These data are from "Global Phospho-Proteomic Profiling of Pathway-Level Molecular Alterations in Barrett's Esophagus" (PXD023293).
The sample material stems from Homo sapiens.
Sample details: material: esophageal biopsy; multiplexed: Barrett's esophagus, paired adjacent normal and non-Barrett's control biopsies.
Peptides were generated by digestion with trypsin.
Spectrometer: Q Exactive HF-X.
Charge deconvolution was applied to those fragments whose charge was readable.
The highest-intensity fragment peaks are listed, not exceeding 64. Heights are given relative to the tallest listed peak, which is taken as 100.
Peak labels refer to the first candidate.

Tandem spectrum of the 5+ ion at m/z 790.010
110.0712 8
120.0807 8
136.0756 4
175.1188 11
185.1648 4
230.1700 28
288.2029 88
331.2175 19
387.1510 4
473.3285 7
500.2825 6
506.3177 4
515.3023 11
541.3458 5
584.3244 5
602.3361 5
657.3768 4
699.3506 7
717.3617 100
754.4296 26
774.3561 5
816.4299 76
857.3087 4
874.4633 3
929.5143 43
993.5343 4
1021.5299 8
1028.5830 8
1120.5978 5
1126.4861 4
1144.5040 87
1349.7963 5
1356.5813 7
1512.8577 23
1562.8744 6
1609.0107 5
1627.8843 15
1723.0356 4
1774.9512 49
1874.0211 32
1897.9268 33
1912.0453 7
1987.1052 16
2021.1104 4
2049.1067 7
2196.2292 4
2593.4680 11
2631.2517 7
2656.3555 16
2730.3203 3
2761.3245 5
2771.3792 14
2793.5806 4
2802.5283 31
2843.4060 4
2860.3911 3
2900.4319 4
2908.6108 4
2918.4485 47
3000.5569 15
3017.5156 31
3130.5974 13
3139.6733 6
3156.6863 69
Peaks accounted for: 110.07 is H immonium; 120.08 is F immonium; 136.08 is Y immonium; 175.12 is y1; 230.17 is cleaved tag; 288.20 is y2; 331.22 is b1; 387.15 is internal PSSD; 500.28 is y4; 515.30 is b3; 584.32 is b4-H2O; 602.34 is b4; 657.38 is internal SK[+229.1629]PD; 699.35 is b5-H2O; 717.36 is b5; 754.43 is internal PSK[+229.1629]PD; 774.36 is y6; 816.43 is b6; 929.51 is b7; 1028.58 is b8; 1126.49 is y10-H2O; 1144.50 is y10; 1356.58 is y12; 1897.93 is y15; 1912.05 is b13; 2021.11 is a14; 2049.11 is b14; 2656.36 is y19; 2771.38 is y20; 2802.53 is b19; 2900.43 is y21-H2O; 2918.45 is y21; 3017.52 is y22; 3130.60 is y23
Candidate: [+229.1629]-TPSSDVLVFDYTK[+229.1629]HPSK[+229.1629]PDPSGEC[+57.0215]NPDLR [almost certain]
Modified residues: a TMT 6/10/11-plex tag on the N-terminus, a TMT 6/10/11-plex tag on K13, a TMT 6/10/11-plex tag on K17 and carbamidomethylation on C24; From protein: Histone-binding protein RBBP4 (RBBP4, Q09028); Protein positions: 144-172; Organism: Homo sapiens; Neutral mass: 3945.014 Da